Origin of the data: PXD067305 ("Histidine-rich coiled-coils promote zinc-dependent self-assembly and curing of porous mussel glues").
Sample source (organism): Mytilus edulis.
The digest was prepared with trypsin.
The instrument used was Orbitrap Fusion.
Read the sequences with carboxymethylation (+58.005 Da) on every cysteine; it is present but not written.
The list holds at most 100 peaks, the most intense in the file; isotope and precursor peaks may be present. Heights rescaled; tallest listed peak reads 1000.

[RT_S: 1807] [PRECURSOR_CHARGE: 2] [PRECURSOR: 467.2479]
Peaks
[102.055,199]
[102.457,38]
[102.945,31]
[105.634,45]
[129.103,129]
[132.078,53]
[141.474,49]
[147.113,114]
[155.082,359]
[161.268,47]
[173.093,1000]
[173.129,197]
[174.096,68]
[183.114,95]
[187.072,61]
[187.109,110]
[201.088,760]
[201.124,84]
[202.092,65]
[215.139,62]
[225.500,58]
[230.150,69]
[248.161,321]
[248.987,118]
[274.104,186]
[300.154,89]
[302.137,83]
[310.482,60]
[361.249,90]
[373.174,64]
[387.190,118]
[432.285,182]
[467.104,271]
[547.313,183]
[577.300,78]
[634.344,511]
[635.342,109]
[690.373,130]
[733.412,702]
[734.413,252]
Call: AEVSDALTK (confidence 0.99)
Elemental formula: C39H68N10O16
Monoisotopic mass: 932.4815 Da
Share of listed intensity explained: 76%
From protein: CROCC (MEDL_61860, A0A8S3V647)
Residues: 153-161
Labelled peaks:
102.055  immonium E
129.103  y1-H2O
147.113  y1
173.093  a2
174.096  a2 iso1
187.072  int DA
187.109  int VS
201.088  b2
202.092  b2 iso1
215.139  int LT
230.150  y2-H2O
248.161  y2
274.104  int SDA
300.154  b3
302.137  int VSD
361.249  y3
373.174  int VSDA
387.190  b4
432.285  y4
547.313  y5
634.344  y6
635.342  y6 iso1
733.412  y7
734.413  y7 iso1